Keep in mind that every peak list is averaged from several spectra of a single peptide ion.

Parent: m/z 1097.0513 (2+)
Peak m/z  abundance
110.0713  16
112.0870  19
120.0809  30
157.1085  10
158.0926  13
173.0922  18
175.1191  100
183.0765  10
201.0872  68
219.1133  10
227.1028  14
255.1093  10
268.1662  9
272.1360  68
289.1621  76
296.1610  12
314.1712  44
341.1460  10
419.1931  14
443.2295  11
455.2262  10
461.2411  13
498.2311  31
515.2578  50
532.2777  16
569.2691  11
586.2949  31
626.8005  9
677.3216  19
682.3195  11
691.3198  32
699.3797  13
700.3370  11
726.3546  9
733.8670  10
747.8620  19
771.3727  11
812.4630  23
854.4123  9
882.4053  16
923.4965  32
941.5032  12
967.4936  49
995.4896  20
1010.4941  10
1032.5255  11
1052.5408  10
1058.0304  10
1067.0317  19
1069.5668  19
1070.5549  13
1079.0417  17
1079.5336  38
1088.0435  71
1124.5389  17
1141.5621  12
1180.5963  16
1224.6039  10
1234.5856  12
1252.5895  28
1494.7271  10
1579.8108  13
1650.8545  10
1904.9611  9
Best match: EAIFALAQIEQELIAPENR, carrying a potassium ion in place of a proton (+37.956 Da) at an undetermined site
Posterior probability: 99%
Protein: D-tagatose-1,6-bisphosphate aldolase subunit GatZ (gatZ, P0C8J8); Location: 290-308
Identified fragments:
112.0870	immonium R-NH3
120.0809	immonium F
157.1085	y1-H2O
158.0926	y1-NH3
173.0922	a2
175.1191	y1
183.0765	b2-H2O
201.0872	b2
219.1133	int(FA)
227.1028	int(PE)
272.1360	y2-NH3
289.1621	y2
296.1610	b3-H2O
314.1712	b3
341.1460	int(PEN)
443.2295	b4-H2O
461.2411	b4
498.2311	y4-NH3
515.2578	y4
532.2777	b5
569.2691	y5-NH3
586.2949	y5
699.3797	y6
812.4630	y7
923.4965	y8-H2O
941.5032	y8
1032.5255	y18 2+
1052.5408	y9-NH3
1069.5668	y9
1070.5549	y9 iso1
1088.0435	parent-H2O 2+
1124.5389	b10
1224.6039	a11
1234.5856	b11-H2O
1252.5895	b11
1494.7271	b13

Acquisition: The sample originates from Escherichia coli. Method used for fragmentation: HCD.